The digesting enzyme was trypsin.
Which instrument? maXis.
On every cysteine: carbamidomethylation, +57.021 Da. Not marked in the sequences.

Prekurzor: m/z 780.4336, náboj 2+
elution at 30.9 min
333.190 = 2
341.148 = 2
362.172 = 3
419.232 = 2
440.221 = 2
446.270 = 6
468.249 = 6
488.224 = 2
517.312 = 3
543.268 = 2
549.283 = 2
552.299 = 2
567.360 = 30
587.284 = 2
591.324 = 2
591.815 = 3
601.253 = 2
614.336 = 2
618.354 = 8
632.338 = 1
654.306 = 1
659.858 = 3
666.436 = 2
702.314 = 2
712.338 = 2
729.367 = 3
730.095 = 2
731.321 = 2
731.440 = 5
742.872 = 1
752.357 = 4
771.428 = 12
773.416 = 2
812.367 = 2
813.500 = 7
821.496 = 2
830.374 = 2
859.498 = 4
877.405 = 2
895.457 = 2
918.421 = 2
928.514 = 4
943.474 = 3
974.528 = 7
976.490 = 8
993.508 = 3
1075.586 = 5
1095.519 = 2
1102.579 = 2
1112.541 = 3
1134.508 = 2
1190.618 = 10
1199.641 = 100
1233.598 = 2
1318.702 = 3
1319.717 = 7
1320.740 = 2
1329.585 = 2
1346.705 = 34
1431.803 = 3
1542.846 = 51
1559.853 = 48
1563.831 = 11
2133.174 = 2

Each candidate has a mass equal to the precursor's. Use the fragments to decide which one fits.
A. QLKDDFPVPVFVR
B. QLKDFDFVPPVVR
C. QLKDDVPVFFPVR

Option B: QLKDFDFVPPVVR. Tally of matched b and y ions: 7 for A, 11 for B and 5 for C.

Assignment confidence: near certain
Assigned peaks: p at 1559.853, y5 at 567.360, p-H2O++ at 771.428, y10 at 1190.618, b8-NH3 at 976.490, y7 at 813.500, b4-NH3 at 468.249, y9 at 1075.586, y8 at 928.514, y11++ at 659.858, b6-H2O at 729.367, y11 at 1318.702, b8 at 993.508, y12 at 1431.803, int(DFV) at 362.172, b5-H2O at 614.336, y6 at 666.436, b7-NH3 at 877.405, b5 at 632.338